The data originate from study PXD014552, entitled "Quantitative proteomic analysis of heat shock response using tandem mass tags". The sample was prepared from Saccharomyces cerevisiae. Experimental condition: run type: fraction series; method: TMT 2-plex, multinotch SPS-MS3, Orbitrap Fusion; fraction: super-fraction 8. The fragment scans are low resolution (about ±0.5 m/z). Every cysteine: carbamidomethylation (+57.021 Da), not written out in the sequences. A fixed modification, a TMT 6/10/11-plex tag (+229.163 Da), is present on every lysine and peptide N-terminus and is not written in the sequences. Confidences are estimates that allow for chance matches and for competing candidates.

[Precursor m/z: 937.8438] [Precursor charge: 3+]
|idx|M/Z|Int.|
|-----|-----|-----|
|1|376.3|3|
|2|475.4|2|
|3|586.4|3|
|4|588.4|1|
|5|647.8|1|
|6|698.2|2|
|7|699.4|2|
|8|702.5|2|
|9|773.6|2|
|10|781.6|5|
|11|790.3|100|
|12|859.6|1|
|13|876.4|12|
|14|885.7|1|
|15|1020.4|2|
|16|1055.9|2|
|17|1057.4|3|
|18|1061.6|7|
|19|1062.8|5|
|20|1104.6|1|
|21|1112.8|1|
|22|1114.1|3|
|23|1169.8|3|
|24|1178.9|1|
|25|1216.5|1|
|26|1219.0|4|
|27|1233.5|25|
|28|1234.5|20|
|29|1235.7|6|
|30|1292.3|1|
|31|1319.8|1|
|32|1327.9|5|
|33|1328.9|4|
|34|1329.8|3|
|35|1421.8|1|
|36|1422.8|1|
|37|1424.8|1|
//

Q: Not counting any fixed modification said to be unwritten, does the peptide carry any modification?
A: No, there is none to report.

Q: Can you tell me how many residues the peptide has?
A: The peptide is 19 residues long.

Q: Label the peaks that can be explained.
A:
- 376.3: y1
- 475.4: y2
- 586.4: b3
- 588.4: y3
- 699.4: b4
- 702.5: y4
- 773.6: y5
- 790.3: y10++
- 876.4: y12++
- 1057.4: y15++
- 1061.6: b7
- 1219.0: b18++
- 1233.5: b9
- 1234.5: b9 iso1

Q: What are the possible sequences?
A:
1. LNEICSDGDPSTKYANLVK: almost certain

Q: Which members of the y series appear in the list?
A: y1, y2, y3, y4, y5, y10, y12 and y15.

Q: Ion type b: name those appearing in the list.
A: b3, b4, b7, b9 and b18.